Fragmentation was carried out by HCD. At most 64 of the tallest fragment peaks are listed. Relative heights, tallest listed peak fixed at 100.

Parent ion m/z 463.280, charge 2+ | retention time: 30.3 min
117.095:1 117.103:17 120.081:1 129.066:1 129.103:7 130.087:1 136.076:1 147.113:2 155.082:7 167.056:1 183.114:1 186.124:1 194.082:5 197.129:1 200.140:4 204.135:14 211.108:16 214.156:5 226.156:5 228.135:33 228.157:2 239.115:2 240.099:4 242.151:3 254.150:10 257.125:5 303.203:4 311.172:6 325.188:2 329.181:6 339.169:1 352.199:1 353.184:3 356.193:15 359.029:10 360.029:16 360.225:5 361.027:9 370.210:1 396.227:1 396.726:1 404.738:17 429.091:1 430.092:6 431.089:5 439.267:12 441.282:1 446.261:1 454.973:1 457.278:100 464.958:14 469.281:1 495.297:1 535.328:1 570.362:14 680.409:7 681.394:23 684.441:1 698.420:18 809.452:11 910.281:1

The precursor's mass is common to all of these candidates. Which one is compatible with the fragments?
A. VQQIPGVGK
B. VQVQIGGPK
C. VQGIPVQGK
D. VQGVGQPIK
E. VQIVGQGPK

VQQIPGVGK, option A.

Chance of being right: 0.99
Peak identities:
y5: 457.278
b2: 228.135
y7-NH3: 681.394
y7: 698.420
b2-NH3: 211.108
b3: 356.193
y2: 204.135
y6: 570.362
y8-NH3: 809.452
int. PGV: 254.150
int. PG: 155.082
y1-H2O: 129.103
int. PGVG: 311.172
y4: 360.225
int. QI-CO: 214.156
int. QQ: 257.125
y3: 303.203
a2: 200.140
int. QI: 242.151
y1: 147.113
y2-H2O: 186.124
int. QQI: 370.210
b3-NH3: 339.169
a4: 441.282
b4: 469.281
y1-NH3: 130.087
int. QIPG: 396.227